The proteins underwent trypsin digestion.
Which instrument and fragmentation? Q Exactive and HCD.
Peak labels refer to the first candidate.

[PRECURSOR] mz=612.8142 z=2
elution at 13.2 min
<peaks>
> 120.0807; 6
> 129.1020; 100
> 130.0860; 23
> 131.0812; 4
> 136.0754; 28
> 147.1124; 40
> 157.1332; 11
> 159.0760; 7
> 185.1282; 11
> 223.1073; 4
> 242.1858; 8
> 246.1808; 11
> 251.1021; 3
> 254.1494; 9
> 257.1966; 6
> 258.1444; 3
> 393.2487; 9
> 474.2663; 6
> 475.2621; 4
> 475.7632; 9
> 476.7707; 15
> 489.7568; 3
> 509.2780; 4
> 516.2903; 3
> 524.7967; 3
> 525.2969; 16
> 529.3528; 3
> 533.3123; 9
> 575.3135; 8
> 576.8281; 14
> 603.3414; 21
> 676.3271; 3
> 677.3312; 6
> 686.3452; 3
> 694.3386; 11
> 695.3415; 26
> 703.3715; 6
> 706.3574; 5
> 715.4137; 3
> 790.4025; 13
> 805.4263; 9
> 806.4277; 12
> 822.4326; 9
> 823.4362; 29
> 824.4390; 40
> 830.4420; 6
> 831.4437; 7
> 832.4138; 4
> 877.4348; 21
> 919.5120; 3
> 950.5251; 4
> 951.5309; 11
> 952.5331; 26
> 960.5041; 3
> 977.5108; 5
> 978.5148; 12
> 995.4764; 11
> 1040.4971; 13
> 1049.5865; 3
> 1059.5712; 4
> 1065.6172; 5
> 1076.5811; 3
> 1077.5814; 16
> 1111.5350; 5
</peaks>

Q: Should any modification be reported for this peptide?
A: The answer is no.

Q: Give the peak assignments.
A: 129.10 = y(1)-H2O, 130.09 = y(1)-NH3, 136.08 = imm. Y, 147.11 = y(1), 157.13 = a(2), 185.13 = b(2), 258.14 = y(2)-NH3, 474.27 = y(4), 575.31 = y(5), 686.35 = y(6)-NH3, 703.37 = y(6), 790.40 = y(7), 877.43 = y(8), 1040.50 = y(9), 1111.54 = y(10)

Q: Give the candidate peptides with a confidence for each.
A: LAYSSQTAQQK
ID confidence: confident, 99%
Apparently also in the isolation window: ASIKKGEDFVK (2+, m/z 611.35): 159.08 = b(2), 246.18 = y(2), 393.25 = y(3), 694.34 = y(6), 822.43 = y(7), 950.53 = y(8)